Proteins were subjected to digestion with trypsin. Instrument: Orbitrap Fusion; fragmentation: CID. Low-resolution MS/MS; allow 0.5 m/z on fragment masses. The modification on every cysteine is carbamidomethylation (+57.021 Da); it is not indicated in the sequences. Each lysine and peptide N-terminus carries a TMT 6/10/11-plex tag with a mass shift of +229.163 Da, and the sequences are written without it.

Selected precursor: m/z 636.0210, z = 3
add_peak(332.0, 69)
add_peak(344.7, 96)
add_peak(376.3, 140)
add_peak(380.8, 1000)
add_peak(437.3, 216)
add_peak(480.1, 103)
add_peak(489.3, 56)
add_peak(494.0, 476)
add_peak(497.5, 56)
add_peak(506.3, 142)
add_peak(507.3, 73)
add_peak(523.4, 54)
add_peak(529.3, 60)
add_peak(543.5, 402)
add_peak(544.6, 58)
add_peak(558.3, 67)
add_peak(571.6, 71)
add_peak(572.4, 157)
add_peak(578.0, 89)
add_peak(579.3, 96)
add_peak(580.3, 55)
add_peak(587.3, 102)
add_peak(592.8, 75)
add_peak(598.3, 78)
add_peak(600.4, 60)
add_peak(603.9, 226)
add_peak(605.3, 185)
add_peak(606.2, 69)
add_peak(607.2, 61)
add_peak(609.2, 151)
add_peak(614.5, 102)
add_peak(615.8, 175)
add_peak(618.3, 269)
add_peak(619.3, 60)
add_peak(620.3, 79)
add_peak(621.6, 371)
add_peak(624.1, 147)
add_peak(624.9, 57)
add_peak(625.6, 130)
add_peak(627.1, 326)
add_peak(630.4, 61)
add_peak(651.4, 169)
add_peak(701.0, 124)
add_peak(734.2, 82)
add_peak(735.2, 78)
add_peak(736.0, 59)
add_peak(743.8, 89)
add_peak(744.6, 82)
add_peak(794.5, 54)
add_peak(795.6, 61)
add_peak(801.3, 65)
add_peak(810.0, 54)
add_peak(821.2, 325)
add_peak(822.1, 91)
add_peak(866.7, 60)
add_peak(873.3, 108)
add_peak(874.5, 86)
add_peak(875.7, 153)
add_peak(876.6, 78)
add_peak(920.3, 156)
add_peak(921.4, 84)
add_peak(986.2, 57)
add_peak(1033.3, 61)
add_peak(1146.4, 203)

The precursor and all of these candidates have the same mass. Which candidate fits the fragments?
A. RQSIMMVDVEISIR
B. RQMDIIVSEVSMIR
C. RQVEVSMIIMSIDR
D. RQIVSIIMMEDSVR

Choice B, RQMDIIVSEVSMIR. Match counts for b and y ions: 2 for A, 19 for B, 5 for C and 5 for D.

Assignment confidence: 0.99
Fragment assignments:
506.3: y4
605.3: y5
734.2: y6
821.2: y7
920.3: y8
1033.3: y9
1146.4: y10
380.8: b4(2+)
873.3: b5
437.3: b5(2+)
986.2: b6
494.0: b6(2+)
543.5: b7(2+)
651.4: b9(2+)
701.0: b10(2+)
810.0: b12(2+)
627.1: b3-18
587.3: b8(2+) or y5-18
606.2: y5 isotope
822.1: y7 isotope
921.4: y8 isotope